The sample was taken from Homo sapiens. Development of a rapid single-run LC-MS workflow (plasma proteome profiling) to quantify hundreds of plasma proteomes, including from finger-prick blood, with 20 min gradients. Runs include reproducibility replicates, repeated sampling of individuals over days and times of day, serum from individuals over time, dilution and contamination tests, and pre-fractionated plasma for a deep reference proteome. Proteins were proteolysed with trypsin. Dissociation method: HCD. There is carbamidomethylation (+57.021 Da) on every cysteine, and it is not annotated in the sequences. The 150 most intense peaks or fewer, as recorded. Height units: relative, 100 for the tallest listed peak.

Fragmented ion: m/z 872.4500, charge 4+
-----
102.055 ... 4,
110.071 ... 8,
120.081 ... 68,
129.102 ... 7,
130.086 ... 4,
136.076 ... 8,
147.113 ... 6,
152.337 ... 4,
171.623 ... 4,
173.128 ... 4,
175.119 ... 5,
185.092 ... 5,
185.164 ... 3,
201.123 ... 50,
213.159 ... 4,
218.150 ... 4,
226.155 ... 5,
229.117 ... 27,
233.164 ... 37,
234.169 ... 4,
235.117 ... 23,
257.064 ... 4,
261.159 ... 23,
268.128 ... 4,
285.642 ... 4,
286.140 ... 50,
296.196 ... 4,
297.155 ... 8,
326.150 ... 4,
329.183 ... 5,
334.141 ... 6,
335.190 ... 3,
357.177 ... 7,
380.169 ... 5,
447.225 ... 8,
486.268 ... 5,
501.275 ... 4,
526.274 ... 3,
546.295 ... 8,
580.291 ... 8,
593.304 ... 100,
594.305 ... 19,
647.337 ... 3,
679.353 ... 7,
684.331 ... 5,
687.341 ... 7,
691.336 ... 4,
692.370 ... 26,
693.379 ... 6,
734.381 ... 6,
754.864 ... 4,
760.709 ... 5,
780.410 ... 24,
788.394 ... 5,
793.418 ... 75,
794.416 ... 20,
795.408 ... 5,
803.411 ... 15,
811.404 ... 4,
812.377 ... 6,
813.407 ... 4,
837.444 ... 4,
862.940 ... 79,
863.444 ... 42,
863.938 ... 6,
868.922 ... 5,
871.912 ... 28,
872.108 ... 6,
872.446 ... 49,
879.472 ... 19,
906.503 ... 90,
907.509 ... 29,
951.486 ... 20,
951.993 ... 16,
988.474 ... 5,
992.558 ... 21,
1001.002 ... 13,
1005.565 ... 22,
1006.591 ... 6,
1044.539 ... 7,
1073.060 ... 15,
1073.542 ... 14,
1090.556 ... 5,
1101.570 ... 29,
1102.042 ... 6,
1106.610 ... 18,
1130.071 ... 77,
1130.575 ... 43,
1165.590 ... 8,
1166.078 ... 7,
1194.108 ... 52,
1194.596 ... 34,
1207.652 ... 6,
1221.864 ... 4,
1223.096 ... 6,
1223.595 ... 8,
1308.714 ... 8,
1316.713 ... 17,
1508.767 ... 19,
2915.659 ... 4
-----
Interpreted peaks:
- 175.119: y1 +R
- 593.304: y5
- 297.155: y5^2
- 692.370: y6 +V
- 793.418: y7 +T
- 906.503: y8 +I
- 1005.565: y9 +V
- 1106.610: y10 +T
- 1207.652: y11 +T
- 1308.714: y12 +T
- 261.159: b2 +LF
- 447.225: b4 +GE
- 546.295: b5 +V
- 647.337: b6 +T
- 734.381: b7 +S
- 1316.713: b12
- 837.444: b15^2 +PYP
- 813.407: b8-18
- 780.410: b14-17^2
- 233.164: a2
- 872.446: parent^4
- 173.128: internal VT-28
- 185.092: internal SP
- 185.164: internal VI-28
- 201.123: internal VT
- 213.159: internal VI
- 226.155: internal PK
- 229.117: internal EV
- 268.128: internal GEV-18
- 286.140: internal GEV
- 334.141: internal FGE
- 486.268: internal PKPY
- 102.055: imm. E
- 120.081: imm. F
- 136.076: imm. Y
- 234.169: a2 iso1
- 594.305: y5 iso1
- 693.379: y6 iso1
- 794.416: y7 iso1
- 907.509: y8 iso1
Plausible peptides: {"LFGEVTSPLFPKPYPNN(deam)FETTTVITVPTGYR": 0.35, "LFGEVTSPLFPKPYPNNFETTTVITVPTGYR at M+1": 0.35, "LFGEVTSPLFPKPYPN(deam)NFETTTVITVPTGYR": 0.30}
Protein match: Complement C1r subcomponent (C1R, P00736)
Residues: 25-55
Protein's organism: Homo sapiens